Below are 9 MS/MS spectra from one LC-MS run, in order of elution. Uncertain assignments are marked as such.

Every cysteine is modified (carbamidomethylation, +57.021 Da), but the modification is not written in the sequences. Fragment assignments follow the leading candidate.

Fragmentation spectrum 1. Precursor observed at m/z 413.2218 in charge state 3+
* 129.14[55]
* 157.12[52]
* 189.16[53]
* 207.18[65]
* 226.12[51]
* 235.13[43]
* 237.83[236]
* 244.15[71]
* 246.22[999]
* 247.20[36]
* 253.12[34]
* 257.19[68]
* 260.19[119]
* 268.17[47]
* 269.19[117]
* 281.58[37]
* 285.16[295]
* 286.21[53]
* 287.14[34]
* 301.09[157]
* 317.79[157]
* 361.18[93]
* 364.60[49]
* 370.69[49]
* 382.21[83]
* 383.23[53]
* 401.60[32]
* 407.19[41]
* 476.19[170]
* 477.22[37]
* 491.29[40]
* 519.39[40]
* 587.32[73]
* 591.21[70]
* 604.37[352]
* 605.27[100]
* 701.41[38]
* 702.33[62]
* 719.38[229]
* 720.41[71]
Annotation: 244.15 [y2] | 604.37 [y5] | 719.38 [y6] | 361.18 [y9^3] | 285.16 [b2] | 382.21 [b3] | 519.39 [b4] | 260.19 [b4^2] | 317.79 [b5^2] | 226.12 [y2-H2O] | 587.32 [y5-NH3] | 702.33 [y6-NH3] | 268.17 [b2-NH3] | 257.19 [a2] | 491.29 [a4] | 605.27 [y5 13C] | 720.41 [y6 13C]
Leading candidate: RQPHN(deam)GFRPK
Probability correct: 0.99
Also possible: none in contention
Formula: C54H84N20O14; Backbone bonds with an ion: 6 of 9

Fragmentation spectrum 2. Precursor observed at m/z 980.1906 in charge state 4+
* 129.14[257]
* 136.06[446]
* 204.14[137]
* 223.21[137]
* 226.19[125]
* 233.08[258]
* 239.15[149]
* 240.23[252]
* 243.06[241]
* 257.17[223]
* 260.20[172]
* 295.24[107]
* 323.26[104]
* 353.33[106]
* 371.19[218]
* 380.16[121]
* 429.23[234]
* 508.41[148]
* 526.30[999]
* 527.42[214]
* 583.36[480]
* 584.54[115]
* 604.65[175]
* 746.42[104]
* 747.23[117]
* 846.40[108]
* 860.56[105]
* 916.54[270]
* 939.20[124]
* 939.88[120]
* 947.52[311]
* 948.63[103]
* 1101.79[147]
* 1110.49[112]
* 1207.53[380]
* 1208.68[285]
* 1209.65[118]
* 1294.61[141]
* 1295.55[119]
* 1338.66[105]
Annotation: 204.14 [y2] | 429.23 [y4] | 526.30 [y5] | 583.36 [y6] | 746.42 [y7] | 860.56 [y8] | 947.52 [y9] | 1110.49 [y10] | 1207.53 [y11] | 1294.61 [y12] | 243.06 [b3] | 371.19 [b4] | 846.40 [b8] | 1338.66 [b13] | 129.14 [y1-H2O] | 136.06 [imm(Y)] | 527.42 [y5 13C] | 584.54 [y6 13C] | 948.63 [y9 13C] | 1208.68 [y11 13C] | 1295.55 [y12 13C]
Leading candidate: GGQQKPSYGSGYQSHQGQQQSYNQSPYSNYGPPQGK
Probability correct: 0.90
Also possible: none in contention
Formula: C168H241N51O59; Backbone bonds with an ion: 14 of 35

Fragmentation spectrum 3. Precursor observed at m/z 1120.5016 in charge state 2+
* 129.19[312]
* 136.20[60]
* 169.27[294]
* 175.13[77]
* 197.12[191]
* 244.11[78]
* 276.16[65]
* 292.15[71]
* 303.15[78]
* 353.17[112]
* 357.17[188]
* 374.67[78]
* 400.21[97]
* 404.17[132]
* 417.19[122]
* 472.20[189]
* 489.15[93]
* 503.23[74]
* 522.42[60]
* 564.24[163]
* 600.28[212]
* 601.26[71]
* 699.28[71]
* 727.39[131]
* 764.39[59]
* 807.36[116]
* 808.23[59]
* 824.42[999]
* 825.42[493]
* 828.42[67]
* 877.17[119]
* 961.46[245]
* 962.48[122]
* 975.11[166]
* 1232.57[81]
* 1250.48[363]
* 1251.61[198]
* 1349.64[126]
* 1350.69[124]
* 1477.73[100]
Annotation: 175.13 [y1] | 303.15 [y2] | 417.19 [y3] | 564.24 [y4] | 727.39 [y5] | 824.42 [y6] | 961.46 [y7] | 1250.48 [y9] | 1349.64 [y10] | 1477.73 [y11] | 877.17 [y13^2] | 975.11 [y15^2] | 292.15 [b2] | 400.21 [y3-NH3] | 807.36 [y6-NH3] | 1232.57 [y9-H2O] | 808.23 [y6-NH3 13C] | 825.42 [y6 13C] | 962.48 [y7 13C] | 1251.61 [y9 13C] | 1350.69 [y10 13C]
Leading candidate: YKPVCN(deam)QVECHPYFNQR
Probability correct: 0.80
Also possible: none in contention

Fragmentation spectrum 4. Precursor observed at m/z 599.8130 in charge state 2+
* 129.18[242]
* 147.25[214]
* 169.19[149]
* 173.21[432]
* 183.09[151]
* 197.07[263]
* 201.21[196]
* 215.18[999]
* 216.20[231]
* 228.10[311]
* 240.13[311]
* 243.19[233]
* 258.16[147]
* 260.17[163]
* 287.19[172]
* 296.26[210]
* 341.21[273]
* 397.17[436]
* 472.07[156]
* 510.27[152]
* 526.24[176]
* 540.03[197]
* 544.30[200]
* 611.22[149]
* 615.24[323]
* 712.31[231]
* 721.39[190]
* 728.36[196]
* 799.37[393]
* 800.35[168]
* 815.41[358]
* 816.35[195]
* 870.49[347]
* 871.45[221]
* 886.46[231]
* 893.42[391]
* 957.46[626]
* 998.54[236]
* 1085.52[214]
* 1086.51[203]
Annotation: 147.25 [y1] | 260.17 [y2] | 397.17 [y3] | 526.24 [y4] | 712.31 [y5] | 799.37 [y6] | 870.49 [y7] | 998.54 [y9] | 1085.52 [y10] | 201.21 [b2] | 258.16 [b3] | 129.18 [y1-H2O] | 243.19 [y2-NH3] | 183.09 [b2-H2O] | 240.13 [b3-H2O] | 173.21 [a2] | 800.35 [y6 13C] | 871.45 [y7 13C]
Leading candidate: LSGAASWEHIK
Probability correct: 0.99
Also possible: none in contention
Formula: C54H83N15O16; Backbone bonds with an ion: 10 of 10

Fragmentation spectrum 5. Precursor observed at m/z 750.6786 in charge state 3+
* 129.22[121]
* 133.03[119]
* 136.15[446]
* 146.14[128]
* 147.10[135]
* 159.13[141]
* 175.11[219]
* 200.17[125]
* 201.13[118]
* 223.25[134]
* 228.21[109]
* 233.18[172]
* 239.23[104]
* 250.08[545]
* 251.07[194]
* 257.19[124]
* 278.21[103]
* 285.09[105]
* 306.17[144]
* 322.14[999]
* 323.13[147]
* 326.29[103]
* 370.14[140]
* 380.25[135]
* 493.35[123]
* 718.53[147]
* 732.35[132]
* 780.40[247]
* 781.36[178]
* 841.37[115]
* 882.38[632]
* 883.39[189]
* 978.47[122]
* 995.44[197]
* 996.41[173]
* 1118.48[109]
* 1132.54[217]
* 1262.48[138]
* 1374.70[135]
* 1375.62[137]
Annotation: 175.11 [y1] | 322.14 [y2] | 781.36 [y6] | 882.38 [y7] | 995.44 [y8] | 1132.54 [y9] | 1374.70 [y11] | 278.21 [b2] | 1118.48 [b9] | 250.08 [a2] | 136.15 [imm(Y)] | 883.39 [y7 13C] | 1375.62 [y11 13C]
Leading candidate: NYCSTHLLEHITTNEDFR
Probability correct: 0.90
Also possible: none in contention
Formula: C96H144N28O33S; Backbone bonds with an ion: 8 of 17

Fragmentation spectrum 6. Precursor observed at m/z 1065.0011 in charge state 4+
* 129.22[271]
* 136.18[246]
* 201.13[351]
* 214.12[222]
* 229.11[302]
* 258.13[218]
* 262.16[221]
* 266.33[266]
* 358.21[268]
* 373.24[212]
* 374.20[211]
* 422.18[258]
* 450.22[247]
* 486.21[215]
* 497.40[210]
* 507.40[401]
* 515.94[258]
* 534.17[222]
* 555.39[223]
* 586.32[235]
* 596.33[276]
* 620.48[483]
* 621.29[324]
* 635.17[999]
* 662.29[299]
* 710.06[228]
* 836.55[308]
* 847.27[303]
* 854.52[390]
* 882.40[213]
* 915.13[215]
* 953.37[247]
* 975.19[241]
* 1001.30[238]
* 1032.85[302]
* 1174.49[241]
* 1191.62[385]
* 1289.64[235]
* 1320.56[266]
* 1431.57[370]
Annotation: 534.17 [y4] | 662.29 [y5] | 847.27 [y7] | 1191.62 [y10] | 596.33 [y10^2] | 1320.56 [y11] | 214.12 [b2] | 450.22 [b4] | 507.40 [b5] | 620.48 [b6] | 854.52 [b8] | 953.37 [b9] | 129.22 [y1-H2O] | 258.13 [y2-H2O] | 1174.49 [y10-NH3] | 836.55 [b8-H2O] | 422.18 [a4]
Leading candidate: VNVHGIFSVSSASLVEVHKSEENEEPMETDQNAKEEEK at M+1
Probability correct: 0.90
Also possible: none in contention
Formula: C179H283N49O69S; Backbone bonds with an ion: 11 of 37

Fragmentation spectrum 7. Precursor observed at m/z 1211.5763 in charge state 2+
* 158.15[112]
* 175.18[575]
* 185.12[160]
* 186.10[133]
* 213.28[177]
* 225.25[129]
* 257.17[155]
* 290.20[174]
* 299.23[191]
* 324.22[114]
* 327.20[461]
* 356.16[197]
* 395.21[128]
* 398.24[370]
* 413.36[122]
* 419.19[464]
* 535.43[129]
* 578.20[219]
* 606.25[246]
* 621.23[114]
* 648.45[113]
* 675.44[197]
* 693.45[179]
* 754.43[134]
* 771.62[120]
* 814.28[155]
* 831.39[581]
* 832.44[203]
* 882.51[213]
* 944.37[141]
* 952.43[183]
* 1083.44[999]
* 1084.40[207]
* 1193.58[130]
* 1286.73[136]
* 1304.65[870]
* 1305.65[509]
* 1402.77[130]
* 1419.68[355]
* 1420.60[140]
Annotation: 175.18 [y1] | 290.20 [y2] | 419.19 [y3] | 621.23 [y5] | 831.39 [y7] | 944.37 [y8] | 1304.65 [y12] | 1419.68 [y13] | 213.28 [b2] | 327.20 [b3] | 398.24 [b4] | 606.25 [b6] | 693.45 [b7] | 158.15 [y1-NH3] | 814.28 [y7-NH3] | 1286.73 [y12-H2O] | 675.44 [b7-H2O] | 185.12 [a2] | 299.23 [a3] | 832.44 [y7 13C] | 1305.65 [y12 13C] | 1420.60 [y13 13C]
Leading candidate: VINAAHSFYN(deam)GTTTLPISDEDR
Probability correct: 0.40
Also possible: none in contention

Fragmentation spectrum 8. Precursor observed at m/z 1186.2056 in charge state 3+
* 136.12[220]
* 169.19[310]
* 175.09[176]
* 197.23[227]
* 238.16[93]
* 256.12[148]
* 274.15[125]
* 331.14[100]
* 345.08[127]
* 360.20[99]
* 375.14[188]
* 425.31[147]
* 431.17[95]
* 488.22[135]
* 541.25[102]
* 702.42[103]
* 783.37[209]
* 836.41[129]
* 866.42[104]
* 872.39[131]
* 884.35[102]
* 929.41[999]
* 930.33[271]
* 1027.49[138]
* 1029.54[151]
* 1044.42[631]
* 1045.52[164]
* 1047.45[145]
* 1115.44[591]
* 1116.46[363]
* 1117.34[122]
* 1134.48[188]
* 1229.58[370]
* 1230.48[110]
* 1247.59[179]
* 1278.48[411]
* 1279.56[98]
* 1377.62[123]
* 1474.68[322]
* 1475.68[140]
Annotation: 175.09 [y1] | 425.31 [y3] | 702.42 [y5] | 872.39 [y7] | 929.41 [y8] | 1044.42 [y9] | 1115.44 [y10] | 1278.48 [y11] | 1377.62 [y12] | 1474.68 [y13] | 274.15 [b3] | 345.08 [b4] | 783.37 [b8] | 884.35 [b9] | 1047.45 [b10] | 1134.48 [b11] | 1247.59 [b12] | 256.12 [b3-H2O] | 541.25 [b6-H2O] | 866.42 [b9-H2O] | 1029.54 [b10-H2O] | 1229.58 [b12-H2O] | 136.12 [imm(Y)] | 930.33 [y8 13C] | 1045.52 [y9 13C] | 1116.46 [y10 13C] | 1230.48 [b12-H2O 13C] | 1279.56 [y11 13C] | 1475.68 [y13 13C]
Leading candidate: DSAAITHSTYSLPASSYSQDPVYAN(deam)GGLNYSYR
Probability correct: 0.98
Also possible: none in contention
Formula: C156H226N40O56; Backbone bonds with an ion: 17 of 32

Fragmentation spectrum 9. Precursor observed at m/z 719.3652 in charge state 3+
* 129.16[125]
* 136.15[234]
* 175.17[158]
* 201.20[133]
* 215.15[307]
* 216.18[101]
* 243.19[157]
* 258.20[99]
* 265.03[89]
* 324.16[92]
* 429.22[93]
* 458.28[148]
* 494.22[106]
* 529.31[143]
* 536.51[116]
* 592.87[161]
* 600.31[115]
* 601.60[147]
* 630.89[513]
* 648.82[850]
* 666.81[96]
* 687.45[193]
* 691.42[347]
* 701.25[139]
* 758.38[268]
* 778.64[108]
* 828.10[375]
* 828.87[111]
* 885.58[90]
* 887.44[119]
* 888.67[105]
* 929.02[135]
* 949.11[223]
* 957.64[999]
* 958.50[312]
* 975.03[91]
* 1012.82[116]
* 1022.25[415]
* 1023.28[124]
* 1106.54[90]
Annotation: 175.17 [y1] | 201.20 [y3^2] | 458.28 [y4] | 529.31 [y5] | 600.31 [y6] | 687.45 [y7] | 758.38 [y8] | 887.44 [y9] | 601.60 [y11^2] | 778.64 [y14^2] | 828.10 [y15^2] | 885.58 [y16^2] | 929.02 [y17^2] | 957.64 [y18^2] | 1022.25 [y19^2] | 243.19 [b2] | 1106.54 [b10] | 648.82 [y12-H2O^2] | 215.15 [a2] | 136.15 [imm(Y)]
Leading candidate: LEGSDVQLLEYEASAAGLIR + a sodium ion in place of a proton (+21.982 Da) (site open)
Probability correct: 0.90
Also possible: none in contention

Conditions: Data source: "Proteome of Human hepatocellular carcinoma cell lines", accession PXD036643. The specimen is from Homo sapiens. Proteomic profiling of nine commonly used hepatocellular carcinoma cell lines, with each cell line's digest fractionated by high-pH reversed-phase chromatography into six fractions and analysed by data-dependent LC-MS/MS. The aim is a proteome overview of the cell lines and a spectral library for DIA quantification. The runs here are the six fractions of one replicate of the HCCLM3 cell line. Digestion was done with trypsin. Instrument used: Q Exactive HF. Fragmentation used: HCD. Fragment tolerance: 0.5 m/z.